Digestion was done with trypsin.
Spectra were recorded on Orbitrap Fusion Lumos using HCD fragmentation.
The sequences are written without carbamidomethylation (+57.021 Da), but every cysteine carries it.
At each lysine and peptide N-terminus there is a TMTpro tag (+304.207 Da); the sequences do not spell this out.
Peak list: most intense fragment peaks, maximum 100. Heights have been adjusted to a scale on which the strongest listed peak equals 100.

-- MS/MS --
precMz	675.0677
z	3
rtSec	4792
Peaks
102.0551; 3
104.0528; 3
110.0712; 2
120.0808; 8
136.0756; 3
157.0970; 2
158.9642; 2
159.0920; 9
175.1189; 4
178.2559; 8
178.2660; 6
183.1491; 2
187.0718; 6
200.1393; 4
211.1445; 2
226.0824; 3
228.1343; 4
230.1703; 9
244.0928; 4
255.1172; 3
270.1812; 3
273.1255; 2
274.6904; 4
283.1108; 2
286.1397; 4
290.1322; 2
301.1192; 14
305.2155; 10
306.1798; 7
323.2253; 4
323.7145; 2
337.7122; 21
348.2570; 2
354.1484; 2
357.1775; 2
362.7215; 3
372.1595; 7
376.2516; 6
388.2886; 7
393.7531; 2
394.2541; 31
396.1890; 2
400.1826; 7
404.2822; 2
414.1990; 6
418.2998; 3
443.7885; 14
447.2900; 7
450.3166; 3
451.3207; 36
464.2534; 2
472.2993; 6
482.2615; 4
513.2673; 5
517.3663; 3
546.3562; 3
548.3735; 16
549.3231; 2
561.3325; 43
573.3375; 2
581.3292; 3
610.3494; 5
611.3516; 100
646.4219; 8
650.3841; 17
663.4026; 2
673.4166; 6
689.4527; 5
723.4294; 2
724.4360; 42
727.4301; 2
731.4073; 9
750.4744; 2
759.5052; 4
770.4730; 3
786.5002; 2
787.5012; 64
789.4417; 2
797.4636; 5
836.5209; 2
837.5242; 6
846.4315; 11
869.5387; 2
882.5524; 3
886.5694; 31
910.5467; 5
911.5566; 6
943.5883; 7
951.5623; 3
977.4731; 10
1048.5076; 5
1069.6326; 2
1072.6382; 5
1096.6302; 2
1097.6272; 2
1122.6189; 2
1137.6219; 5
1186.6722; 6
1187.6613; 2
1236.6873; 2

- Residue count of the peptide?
  Residue count: 13.

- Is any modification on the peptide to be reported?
  No, none.

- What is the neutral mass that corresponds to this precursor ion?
  2022.181 Da, the result of (m/z minus 1.00728) times 3.

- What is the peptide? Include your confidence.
  AANILVGENLICK (near certain, 99%)

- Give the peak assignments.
  y1 (451.3207); y2 (611.3516); y2++ (306.1798); y3 (724.4360); y3++ (362.7215); y4 (837.5242); y5 (951.5623); y7 (1137.6219); y8 (1236.6873); b1 (376.2516); b2 (447.2900); b3 (561.3325); b5 (787.5012); b6 (886.5694); b7 (943.5883); b8 (1072.6382); b9 (1186.6722); y10-NH3++ (723.4294); b5-NH3 (770.4730); b6-NH3 (869.5387); a1 (348.2570); a5 (759.5052); internal VG (157.0970); internal GE (187.0718); internal NI-CO (200.1393); internal EN-H2O (226.0824); internal NI (228.1343); internal EN (244.0928); internal LVG (270.1812); internal VGE (286.1397); internal ENL (357.1775); internal VGEN (400.1826); internal GENL (414.1990); E immonium (102.0551); intact tag (305.2155)

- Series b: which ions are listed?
  b1, b2, b3, b5, b6, b7, b8 and b9.